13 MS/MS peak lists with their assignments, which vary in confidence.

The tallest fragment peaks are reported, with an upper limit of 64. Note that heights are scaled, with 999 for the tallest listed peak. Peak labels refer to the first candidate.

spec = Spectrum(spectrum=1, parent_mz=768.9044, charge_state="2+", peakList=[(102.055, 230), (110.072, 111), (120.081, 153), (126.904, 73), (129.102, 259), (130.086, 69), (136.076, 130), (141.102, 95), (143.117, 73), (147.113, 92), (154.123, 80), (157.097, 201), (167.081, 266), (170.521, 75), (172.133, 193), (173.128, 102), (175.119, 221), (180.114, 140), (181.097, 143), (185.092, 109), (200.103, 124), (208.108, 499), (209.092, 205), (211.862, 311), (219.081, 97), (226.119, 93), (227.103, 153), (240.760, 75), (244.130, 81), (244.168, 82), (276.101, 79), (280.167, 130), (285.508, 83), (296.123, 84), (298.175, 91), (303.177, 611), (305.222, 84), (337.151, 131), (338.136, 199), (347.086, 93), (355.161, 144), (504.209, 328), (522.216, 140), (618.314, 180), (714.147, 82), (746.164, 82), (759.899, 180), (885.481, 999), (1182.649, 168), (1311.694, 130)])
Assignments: 175.119 is y1 +R; 303.177 is y3 +GA; 618.314 is y6 +TVN(deam); 885.481 is y9 +PAV; 1182.649 is y12 +PSL; 1311.694 is y13 +E; 226.119 is b2 +QP; 355.161 is b3 +E; 208.108 is b2-H2O; 209.092 is b2-NH3; 337.151 is b3-H2O; 338.136 is b3-NH3; 522.216 is b5-NH3; 759.899 is precursor-H2O++; 157.097 is internal PS-CO; 167.081 is internal PS-H2O; 185.092 is internal PS; 227.103 is internal PE; 280.167 is internal PSL-H2O; 298.175 is internal PSL; 102.055 is Imm-E
Matches:
- QPEPSLPAVTVN(deam)GAR | highly likely
Bond coverage: 6 of 14

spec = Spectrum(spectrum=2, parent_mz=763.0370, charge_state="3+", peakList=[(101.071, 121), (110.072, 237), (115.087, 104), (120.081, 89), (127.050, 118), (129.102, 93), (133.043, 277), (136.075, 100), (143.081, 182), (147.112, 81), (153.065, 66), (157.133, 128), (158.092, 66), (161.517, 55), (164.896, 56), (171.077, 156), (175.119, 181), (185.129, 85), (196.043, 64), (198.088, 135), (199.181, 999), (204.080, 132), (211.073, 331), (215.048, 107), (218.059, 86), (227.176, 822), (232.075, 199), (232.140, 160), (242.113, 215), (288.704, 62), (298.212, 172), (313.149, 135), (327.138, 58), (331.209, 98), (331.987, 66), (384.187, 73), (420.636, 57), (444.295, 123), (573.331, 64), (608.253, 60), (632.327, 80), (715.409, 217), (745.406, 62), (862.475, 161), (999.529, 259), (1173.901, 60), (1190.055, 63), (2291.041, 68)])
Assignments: 175.119 is y1 +R; 232.140 is y2 +G; 331.209 is y3 +V; 444.295 is y4 +L; 573.331 is y5 +E; 715.409 is y7 +AA; 862.475 is y8 +F; 999.529 is y9 +H; 227.176 is b2 +IL; 298.212 is b3 +A; 158.092 is y1-NH3; 199.181 is a2; 115.087 is internal AA-CO; 143.081 is internal AA; 157.133 is internal LA-CO; 185.129 is internal LA; 204.080 is internal AC(cam)-CO; 218.059 is internal C(cam)G; 232.075 is internal AC(cam); 101.071 is Imm-Q; 110.072 is Imm-H; 120.081 is Imm-F; 133.043 is Imm-C(cam)
Matches:
- ILAC(cam)GN(deam)GGSAADAQHFAAELVGR with an M+1 precursor | highly likely
Bond coverage: 10 of 22

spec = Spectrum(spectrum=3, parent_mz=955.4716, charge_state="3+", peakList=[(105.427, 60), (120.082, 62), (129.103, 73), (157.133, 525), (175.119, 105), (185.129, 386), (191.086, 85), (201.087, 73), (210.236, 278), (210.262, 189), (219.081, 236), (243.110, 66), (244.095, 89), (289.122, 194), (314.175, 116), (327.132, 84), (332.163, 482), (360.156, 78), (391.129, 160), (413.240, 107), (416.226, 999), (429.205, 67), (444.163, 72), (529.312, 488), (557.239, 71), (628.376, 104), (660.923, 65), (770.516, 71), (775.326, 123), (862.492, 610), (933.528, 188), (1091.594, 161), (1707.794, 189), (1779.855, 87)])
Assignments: 175.119 is y1 +R; 416.226 is y4 +PGS; 529.312 is y5 +L; 628.376 is y6 +V; 862.492 is y8 +PH; 933.528 is y9 +A; 1091.594 is y11 +SA; 185.129 is b2 +AI; 332.163 is b3 +M(ox); 775.326 is b8; 557.239 is b6-H2O; 157.133 is a2; 191.086 is internal M(ox)A-CO; 201.087 is internal AE; 219.081 is internal M(ox)A; 243.110 is internal GGQ; 391.129 is internal M(ox)AGD; 413.240 is internal AEIV
Matches:
- AIM(ox)AGDAEIVVAGGQENMSAAPHVLPGSR | highly likely
Bond coverage: 10 of 28
Specificity: one end was not made by the enzyme

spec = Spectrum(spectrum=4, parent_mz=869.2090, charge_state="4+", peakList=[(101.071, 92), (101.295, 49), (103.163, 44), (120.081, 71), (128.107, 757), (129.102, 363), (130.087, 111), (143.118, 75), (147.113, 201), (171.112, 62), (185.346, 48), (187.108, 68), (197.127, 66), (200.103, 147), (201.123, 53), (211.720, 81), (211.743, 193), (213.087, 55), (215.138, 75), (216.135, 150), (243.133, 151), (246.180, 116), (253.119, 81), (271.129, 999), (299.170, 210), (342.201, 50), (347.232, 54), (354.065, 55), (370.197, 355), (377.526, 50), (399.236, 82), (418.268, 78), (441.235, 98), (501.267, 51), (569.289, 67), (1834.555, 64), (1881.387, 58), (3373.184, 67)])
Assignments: 147.113 is y1 +K; 246.180 is y2 +V; 347.232 is y3 +T; 418.268 is y4 +A; 271.129 is b2 +(ac)-LD; 370.197 is b3 +V; 441.235 is b4 +A; 569.289 is b5 +Q; 129.102 is y1-H2O; 130.087 is y1-NH3; 201.123 is y4-NH3++; 253.119 is b2-H2O; 128.107 is a1; 243.133 is a2; 342.201 is a3; 143.118 is internal VA-CO; 171.112 is internal VA; 200.103 is internal AQ; 213.087 is internal PD; 216.135 is internal SK; 299.170 is internal VAQ; 101.071 is Imm-Q; 120.081 is Imm-F
Matches:
- (ac)-LDVAQISEISKVDAPDTFERPIYAGNAIATVK | about even

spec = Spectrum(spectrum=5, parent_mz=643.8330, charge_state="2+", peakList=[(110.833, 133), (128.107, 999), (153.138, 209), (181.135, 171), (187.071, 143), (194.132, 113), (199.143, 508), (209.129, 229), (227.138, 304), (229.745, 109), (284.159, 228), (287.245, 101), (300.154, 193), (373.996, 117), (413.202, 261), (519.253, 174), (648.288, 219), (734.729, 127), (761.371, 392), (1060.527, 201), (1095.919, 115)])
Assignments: 519.253 is y5; 648.288 is y6 +E; 761.371 is y7 +L; 1060.527 is y10 +GEL; 227.138 is b2 +(ac)-LA; 284.159 is b3 +G; 413.202 is b4 +E; 209.129 is b2-H2O; 128.107 is a1; 199.143 is a2; 187.071 is internal GE; 300.154 is internal GEL
Matches:
- (ac)-LAGELLEASEGR | highly likely
Bond coverage: 6 of 11

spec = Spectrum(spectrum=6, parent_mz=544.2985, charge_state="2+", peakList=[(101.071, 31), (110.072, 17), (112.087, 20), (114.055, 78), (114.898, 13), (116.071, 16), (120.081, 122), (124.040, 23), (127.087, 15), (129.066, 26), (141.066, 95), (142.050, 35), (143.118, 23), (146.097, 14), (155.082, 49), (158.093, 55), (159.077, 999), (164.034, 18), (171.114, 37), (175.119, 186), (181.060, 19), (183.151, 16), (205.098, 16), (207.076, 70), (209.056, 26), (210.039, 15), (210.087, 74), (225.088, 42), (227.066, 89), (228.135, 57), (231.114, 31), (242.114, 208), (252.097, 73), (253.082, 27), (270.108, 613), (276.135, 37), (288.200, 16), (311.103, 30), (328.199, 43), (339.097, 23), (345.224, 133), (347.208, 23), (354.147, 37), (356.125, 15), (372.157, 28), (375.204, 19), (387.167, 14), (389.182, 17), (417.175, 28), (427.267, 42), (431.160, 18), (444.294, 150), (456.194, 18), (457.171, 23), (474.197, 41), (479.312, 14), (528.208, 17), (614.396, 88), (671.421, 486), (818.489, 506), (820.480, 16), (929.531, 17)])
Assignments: 175.119 is y1 +R; 288.200 is y2 +L; 345.224 is y3 +G; 444.294 is y4 +V; 614.396 is y6 +AV; 671.421 is y7 +G; 818.489 is y8 +F; 142.050 is b1 +(+26)-D; 270.108 is b2 +Q; 417.175 is b3 +F; 474.197 is b4 +G; 158.093 is y1-NH3; 328.199 is y3-NH3; 427.267 is y4-NH3; 252.097 is b2-H2O; 253.082 is b2-NH3; 457.171 is b4-NH3; 528.208 is b5-NH3; 114.055 is a1; 242.114 is a2; 389.182 is a3; 129.066 is internal GA; 143.118 is internal AV-CO; 171.114 is internal AV; 205.098 is internal FG; 228.135 is internal GAV; 276.135 is internal QF; 375.204 is internal FGAV; 101.071 is Imm-Q; 112.087 is Imm-R-NH3; 120.081 is Imm-F
Matches:
- (+26)-DQFGAVVGLR | highly likely
Bond coverage: 8 of 9

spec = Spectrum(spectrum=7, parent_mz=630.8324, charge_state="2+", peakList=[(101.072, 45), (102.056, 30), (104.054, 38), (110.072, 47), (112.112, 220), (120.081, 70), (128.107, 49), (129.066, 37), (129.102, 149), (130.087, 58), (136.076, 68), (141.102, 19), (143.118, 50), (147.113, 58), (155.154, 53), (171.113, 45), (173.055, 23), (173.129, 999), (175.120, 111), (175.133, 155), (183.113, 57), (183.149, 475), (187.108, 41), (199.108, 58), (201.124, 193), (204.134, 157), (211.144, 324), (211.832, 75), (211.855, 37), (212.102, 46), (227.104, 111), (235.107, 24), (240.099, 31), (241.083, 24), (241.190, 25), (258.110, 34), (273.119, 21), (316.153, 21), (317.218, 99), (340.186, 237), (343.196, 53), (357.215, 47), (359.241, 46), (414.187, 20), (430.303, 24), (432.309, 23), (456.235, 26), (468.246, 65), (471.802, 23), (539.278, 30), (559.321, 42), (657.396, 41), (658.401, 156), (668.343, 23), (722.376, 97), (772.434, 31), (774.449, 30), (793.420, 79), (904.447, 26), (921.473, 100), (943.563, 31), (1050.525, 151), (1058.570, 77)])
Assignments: 175.120 is y1 +R; 359.241 is y3 +AL; 559.321 is y5 +AE; 722.376 is y6 +Y; 793.420 is y7 +A; 921.473 is y8 +Q; 1050.525 is y9 +E; 211.144 is b2 +(+26)-LA; 340.186 is b3 +E; 468.246 is b4 +Q; 539.278 is b5 +A; 904.447 is y8-NH3; 112.112 is a1; 183.149 is a2; 101.072 is Imm-Q; 102.056 is Imm-E; 136.076 is Imm-Y
Matches:
- (+26)-LAEQAYAEALR | highly likely
Bond coverage: 7 of 10

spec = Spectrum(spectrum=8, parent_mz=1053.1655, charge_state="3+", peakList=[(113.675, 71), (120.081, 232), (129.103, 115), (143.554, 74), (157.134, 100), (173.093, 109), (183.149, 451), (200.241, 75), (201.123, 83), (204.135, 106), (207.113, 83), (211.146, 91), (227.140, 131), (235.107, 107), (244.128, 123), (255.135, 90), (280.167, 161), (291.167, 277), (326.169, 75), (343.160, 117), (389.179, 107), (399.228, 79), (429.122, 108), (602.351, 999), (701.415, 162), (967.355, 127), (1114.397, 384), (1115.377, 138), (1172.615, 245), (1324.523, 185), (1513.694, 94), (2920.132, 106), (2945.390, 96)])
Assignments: 204.135 is y2 +GK; 291.167 is y3 +S; 602.351 is y6 +PTL; 701.415 is y7 +V; 1172.615 is y12; 429.122 is b4; 967.355 is b8; 1114.397 is b9 +M(ox); 1324.523 is b11 +PI; 129.103 is y1-H2O; 173.093 is internal AT; 183.149 is internal PI-CO; 201.123 is internal IS; 207.113 is internal SF-CO; 211.146 is internal PI; 235.107 is internal SF; 244.128 is internal ATA; 326.169 is internal EVP; 343.160 is internal LGGD; 120.081 is Imm-F
Matches:
- (+26)-DGDDLHC(cam)QM(ox)PISFATAALGGDLEVPTLSGK | less likely

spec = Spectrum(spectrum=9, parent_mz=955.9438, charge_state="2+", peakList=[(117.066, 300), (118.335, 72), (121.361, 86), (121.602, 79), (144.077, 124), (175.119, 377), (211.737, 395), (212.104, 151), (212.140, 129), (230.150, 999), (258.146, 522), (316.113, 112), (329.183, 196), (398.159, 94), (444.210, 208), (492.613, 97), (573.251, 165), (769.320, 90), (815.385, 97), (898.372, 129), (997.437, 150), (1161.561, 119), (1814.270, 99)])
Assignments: 175.119 is y1 +R; 769.320 is y6; 898.372 is y7 +E; 997.437 is y8 +V; 258.146 is b2 +(cam)-SL; 329.183 is b3 +A; 444.210 is b4 +D; 573.251 is b5 +E; 815.385 is b7 +LE; 1161.561 is y10-CH4SO; 117.066 is a1; 230.150 is a2; 316.113 is internal ADE
Matches:
- (cam)-SLADELEVVEGM(ox)QFDR | more likely than not

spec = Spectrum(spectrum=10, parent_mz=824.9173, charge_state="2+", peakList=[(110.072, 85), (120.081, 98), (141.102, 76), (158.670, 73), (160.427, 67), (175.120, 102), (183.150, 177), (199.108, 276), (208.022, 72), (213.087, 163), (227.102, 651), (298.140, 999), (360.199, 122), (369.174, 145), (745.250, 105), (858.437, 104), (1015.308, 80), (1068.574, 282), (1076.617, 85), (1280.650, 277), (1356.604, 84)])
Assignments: 175.120 is y1 +R; 360.199 is y4 +GAG; 858.437 is y9; 1068.574 is y11 +PI; 1280.650 is y13 +PD; 227.102 is b2 +(+26)-AE; 298.140 is b3 +A; 369.174 is b4 +A; 199.108 is a2; 213.087 is internal PD
Matches:
- (+26)-AEAAPDPIGQALEGAGR | about even

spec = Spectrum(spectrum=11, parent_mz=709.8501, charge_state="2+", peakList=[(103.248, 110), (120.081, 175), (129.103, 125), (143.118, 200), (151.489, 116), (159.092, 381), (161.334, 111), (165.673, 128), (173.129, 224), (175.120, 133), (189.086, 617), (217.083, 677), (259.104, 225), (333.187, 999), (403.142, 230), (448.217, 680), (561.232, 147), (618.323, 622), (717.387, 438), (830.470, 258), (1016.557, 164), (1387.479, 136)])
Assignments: 175.120 is y1 +R; 333.187 is y3 +GT; 448.217 is y4 +N(deam); 618.323 is y6 +GI; 717.387 is y7 +V; 830.470 is y8 +L; 1016.557 is y9 +W; 217.083 is b2 +SE; 403.142 is b4 +AD; 189.086 is a2; 159.092 is Imm-W
Matches:
- SEADWLVGIN(deam)GTR | almost certain
Bond coverage: 8 of 12

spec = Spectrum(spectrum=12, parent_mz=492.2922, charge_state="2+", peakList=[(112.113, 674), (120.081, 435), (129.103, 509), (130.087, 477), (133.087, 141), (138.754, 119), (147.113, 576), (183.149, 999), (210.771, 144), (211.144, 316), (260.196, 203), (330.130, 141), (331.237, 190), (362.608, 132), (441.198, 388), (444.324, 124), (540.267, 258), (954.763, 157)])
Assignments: 147.113 is y1 +K; 260.196 is y2 +I; 331.237 is y3 +A; 444.324 is y4 +I; 211.144 is b2 +(+26)-LA; 441.198 is b4 +DD; 540.267 is b5 +V; 129.103 is y1-H2O; 130.087 is y1-NH3; 112.113 is a1; 183.149 is a2; 330.130 is internal DDV
Matches:
- (+26)-LADDVIAIK | highly likely
Bond coverage: 6 of 8

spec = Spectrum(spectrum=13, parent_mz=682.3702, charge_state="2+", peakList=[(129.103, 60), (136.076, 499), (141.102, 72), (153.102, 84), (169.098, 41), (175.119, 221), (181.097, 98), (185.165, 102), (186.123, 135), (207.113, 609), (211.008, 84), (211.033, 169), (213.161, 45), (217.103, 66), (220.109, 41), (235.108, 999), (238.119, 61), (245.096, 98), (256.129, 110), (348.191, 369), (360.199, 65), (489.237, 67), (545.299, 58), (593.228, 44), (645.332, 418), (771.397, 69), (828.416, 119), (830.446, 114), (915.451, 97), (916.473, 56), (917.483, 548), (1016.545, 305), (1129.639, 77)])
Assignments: 175.119 is y1 +R; 360.199 is y3 +AN; 489.237 is y4 +E; 645.332 is y6 +GV; 830.446 is y7 +K(cam); 917.483 is y8 +S; 1016.545 is y9 +V; 1129.639 is y10 +L; 235.108 is b2 +AY; 348.191 is b3 +L; 207.113 is a2; 185.165 is internal LV-CO; 213.161 is internal LV; 136.076 is Imm-Y
Matches:
- AYLVSK(cam)GVEANR | more likely than not

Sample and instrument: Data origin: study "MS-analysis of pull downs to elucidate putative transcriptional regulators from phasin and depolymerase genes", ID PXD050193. The specimen is from Cupriavidus necator H16. Promoter pull-down assays with crude protein extracts of a Ralstonia eutropha (Cupriavidus necator) H16-derived PHA copolymer-producing strain were used to find putative transcriptional regulators of the phasin gene phaP1 and the depolymerase genes phaZ3 and phaZ5. Extracts came from the growth phase (24 h, basal PHA) and the PHA-accumulation phase (72 h) on canola oil. For digestion, trypsin was used. The instrument used was Q Exactive HF. Processing: isotope clusters collapsed and converted to charge 1; other peaks left as measured.